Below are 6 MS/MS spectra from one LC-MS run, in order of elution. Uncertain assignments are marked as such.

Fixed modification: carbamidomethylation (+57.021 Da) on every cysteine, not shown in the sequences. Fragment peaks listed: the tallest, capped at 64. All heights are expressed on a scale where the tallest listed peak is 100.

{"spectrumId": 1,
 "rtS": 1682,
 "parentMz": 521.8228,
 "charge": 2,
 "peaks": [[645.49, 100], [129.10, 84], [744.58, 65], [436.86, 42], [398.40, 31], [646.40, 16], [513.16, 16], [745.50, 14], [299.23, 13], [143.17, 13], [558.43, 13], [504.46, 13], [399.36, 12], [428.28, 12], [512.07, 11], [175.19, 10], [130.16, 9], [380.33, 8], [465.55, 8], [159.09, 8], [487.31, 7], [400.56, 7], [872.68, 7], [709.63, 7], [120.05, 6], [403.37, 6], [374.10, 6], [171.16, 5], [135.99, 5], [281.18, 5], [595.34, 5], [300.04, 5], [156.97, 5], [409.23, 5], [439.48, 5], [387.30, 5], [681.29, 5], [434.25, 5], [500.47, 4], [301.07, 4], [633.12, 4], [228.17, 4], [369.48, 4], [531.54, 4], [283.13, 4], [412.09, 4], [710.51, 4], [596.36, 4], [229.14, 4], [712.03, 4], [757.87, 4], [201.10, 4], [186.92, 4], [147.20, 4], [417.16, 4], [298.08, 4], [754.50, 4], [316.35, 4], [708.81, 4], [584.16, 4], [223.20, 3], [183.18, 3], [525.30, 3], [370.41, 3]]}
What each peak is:
ion	m/z
y1+ +R	175.19
y4+ +LQA	487.31
y5+ +A	558.43
y6+ +S	645.49
y7+ +V	744.58
y8+ +K	872.68
y8++	436.86
b2+ +GL	171.16
b3+ +K	299.23
b4+ +V	398.40
b4-H2O+	380.33
a2+	143.17
prec-H2O++	513.16
y6+ isotope	646.40
y7+ isotope	745.50
Top candidate: GLKVSALQAR
How sure: 99%

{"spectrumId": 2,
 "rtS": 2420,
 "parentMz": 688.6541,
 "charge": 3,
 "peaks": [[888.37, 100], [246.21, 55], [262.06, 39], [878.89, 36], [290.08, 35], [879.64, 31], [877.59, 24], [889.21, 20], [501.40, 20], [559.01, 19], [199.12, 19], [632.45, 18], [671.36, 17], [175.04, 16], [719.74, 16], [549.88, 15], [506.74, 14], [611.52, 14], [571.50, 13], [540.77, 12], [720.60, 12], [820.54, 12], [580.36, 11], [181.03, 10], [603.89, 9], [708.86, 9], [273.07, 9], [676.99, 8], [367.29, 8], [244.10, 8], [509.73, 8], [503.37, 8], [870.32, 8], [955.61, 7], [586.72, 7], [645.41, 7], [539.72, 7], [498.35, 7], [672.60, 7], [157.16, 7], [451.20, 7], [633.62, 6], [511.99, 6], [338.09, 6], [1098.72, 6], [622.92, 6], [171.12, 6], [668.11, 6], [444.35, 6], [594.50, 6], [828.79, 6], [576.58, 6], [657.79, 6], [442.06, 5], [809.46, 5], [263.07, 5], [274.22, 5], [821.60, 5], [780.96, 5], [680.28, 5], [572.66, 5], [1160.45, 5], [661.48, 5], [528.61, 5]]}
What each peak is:
ion	m/z
y1+ +R	175.04
y4+ +QVV	501.40
y5+ +M	632.45
y7+ +TS	820.54
y8+ +G	877.59
y16++	888.37
b2+ +CE	290.08
b9++	559.01
b10++ +A	594.50
b11++ +G	622.92
y1-H2O+	157.16
b9-H2O++	549.88
a2+	262.06
y5+ isotope	633.62
y7+ isotope	821.60
Top candidate: CEPLREDESAGTSMQVVR
How sure: 50%
Other candidates: CEPIREDESAGTSMQVVR (50%)
The I/L forms fit the peaks equally well.

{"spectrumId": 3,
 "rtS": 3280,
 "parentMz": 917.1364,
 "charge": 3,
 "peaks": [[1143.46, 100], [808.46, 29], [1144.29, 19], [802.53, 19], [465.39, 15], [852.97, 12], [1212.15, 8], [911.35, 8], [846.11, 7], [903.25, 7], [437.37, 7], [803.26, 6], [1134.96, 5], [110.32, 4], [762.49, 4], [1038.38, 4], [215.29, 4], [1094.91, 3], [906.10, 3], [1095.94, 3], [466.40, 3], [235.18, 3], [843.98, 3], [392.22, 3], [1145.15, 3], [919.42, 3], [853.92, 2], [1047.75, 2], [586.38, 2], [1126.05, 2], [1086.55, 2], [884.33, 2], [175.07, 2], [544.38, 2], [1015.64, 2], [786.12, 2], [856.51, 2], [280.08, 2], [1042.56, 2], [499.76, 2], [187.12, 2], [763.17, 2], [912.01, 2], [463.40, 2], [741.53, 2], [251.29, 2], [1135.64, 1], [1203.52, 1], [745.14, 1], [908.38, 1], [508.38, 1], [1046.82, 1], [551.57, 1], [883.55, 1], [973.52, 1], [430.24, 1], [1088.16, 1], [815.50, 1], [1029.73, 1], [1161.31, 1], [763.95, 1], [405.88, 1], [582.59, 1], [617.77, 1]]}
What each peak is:
ion	m/z
y19++	1094.91
y20++ +P	1143.46
y20+++	762.49
y21+++ +H	808.46
y22+++ +I	846.11
b2+ +TL	215.29
b4+ +IH	465.39
a4+	437.37
y21-H2O+++ or y21-NH3+++	802.53
prec-H2O+++	911.35
imm(H)	110.32
b4+ isotope	466.40
Top candidate: TLIHPNQLEPANTSFAPTEEEVRR
How sure: 99%

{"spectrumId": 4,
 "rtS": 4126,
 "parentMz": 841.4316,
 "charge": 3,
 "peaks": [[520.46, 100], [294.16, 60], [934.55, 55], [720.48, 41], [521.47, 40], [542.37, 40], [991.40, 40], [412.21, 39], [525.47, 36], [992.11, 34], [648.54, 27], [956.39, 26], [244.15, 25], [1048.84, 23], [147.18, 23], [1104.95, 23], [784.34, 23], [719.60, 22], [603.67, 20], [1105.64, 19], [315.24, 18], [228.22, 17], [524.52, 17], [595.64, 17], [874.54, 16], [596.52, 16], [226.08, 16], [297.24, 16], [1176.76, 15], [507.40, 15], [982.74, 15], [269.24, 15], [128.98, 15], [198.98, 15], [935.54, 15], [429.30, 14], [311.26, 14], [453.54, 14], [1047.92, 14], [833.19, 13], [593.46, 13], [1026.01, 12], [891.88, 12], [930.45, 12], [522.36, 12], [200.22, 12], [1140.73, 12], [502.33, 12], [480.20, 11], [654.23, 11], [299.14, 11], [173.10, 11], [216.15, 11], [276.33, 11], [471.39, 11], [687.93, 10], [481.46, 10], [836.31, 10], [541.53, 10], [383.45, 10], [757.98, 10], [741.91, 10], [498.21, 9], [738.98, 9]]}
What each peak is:
ion	m/z
y1+ +K	147.18
y2+ +F	294.16
y4+ +PE	520.46
y5+ +Q	648.54
y8+ +SQA	934.55
y9++ +L	524.52
y10+ +E	1176.76
y17++	991.40
y18++ +I	1047.92
y19++ +N	1104.95
b3+ +AAT	244.15
b4+ +A	315.24
b5+ +N	429.30
b6+ +I	542.37
y4-H2O+	502.33
b4-H2O+	297.24
b5-NH3+	412.21
a3+	216.15
y4+ isotope	521.47
y8+ isotope	935.54
Top candidate: AATANIAYDDKVIELSQAQPEFK
How sure: 99%

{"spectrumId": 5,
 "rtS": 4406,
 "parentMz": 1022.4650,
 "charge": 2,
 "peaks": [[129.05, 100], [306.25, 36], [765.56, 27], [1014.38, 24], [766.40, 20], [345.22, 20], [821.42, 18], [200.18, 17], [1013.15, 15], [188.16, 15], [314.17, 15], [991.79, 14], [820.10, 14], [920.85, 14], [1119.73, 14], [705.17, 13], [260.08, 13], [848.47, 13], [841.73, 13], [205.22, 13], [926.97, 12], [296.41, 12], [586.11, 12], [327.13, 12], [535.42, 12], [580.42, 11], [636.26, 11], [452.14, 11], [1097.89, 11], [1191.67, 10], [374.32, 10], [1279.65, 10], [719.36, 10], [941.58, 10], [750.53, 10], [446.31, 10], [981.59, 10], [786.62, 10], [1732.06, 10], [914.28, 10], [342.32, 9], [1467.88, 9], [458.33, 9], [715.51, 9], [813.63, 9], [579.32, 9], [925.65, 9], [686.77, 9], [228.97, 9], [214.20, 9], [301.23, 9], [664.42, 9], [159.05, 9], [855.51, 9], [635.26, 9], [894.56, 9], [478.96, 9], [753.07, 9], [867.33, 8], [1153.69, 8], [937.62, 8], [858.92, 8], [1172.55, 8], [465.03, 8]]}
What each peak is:
ion	m/z
y1+ +W	205.22
y2+ +T	306.25
y8+	925.65
y11+ +PWA	1279.65
b4+	314.17
b7+ +PPQ	636.26
b8+ +E	765.56
b11+ +PWA	1119.73
b16++	841.73
y3-H2O+	345.22
y4-H2O+	446.31
y7-NH3+	821.42
b4-H2O+	296.41
prec-NH3++	1014.38
imm(W)	159.05
Top candidate: GGAKPPQEPWASMENTGTW
How sure: 90%

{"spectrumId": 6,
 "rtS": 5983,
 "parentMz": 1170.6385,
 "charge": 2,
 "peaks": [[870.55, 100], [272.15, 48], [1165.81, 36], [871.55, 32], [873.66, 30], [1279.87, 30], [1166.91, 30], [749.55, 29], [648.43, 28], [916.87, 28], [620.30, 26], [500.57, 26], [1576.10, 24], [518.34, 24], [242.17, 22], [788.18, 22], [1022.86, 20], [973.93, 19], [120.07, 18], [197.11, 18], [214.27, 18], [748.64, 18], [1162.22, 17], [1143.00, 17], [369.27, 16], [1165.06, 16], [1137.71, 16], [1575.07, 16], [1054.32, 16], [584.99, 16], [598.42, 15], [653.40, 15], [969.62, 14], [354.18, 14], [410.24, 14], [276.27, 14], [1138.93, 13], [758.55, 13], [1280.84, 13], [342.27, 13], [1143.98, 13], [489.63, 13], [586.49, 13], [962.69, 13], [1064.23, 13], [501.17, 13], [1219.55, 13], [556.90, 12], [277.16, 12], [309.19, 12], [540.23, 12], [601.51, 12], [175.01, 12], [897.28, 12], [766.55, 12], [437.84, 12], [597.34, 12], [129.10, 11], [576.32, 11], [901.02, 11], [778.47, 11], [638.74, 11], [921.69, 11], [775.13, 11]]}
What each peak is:
ion	m/z
y1+ +R	175.01
y2+ +P	272.15
y8+	870.55
y9+ +V	969.62
y11+ +PV	1165.81
y12+ +N	1279.87
y15+ +PVV	1575.07
y15++	788.18
b2+ +QI	242.17
b4+ +EF	518.34
b6+ +FT	766.55
b8+ +PV	962.69
b3-NH3+	354.18
b4-NH3+	501.17
b5-NH3+	648.43
b6-H2O+	748.64
b6-NH3+	749.55
a2+	214.27
imm(F)	120.07
y8+ isotope	871.55
y11+ isotope	1166.91
y12+ isotope	1280.84
Top candidate: QIEFFTPVVNPVVPTSAIEPR
How sure: 99%

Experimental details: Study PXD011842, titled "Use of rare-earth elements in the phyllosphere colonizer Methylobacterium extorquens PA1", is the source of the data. The biological source of the sample is Methylorubrum extorquens PA1. Cleaved with trypsin. Tandem mass spectra were obtained on Orbitrap Fusion by means of HCD fragmentation. The fragment scans are low resolution (about ±0.5 m/z).